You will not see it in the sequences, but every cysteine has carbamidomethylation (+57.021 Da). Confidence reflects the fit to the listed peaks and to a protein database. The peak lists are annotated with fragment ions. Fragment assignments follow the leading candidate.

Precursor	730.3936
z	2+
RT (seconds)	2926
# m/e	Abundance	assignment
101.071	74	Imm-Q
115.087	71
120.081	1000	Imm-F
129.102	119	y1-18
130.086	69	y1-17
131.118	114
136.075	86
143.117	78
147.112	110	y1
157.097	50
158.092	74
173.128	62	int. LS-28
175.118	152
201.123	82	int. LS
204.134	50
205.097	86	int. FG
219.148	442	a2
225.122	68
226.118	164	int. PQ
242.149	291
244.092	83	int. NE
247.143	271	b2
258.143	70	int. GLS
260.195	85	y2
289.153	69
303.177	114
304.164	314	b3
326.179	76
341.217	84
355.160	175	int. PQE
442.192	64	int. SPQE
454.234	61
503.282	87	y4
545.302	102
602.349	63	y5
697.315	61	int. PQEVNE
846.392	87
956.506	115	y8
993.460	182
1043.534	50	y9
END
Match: VFGLSPQEVNELK
Match probability: 0.99
Share of listed intensity explained: 67% | Cleavages seen: 8 of 12 | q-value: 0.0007 | Observed mass: 1458.773 Da | Peptide ends: one end was not made by the enzyme | Residues the ladder does not order: V1-F2, P6-E8, N10-E11

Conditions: Digested with trypsin. Fragmentation = HCD.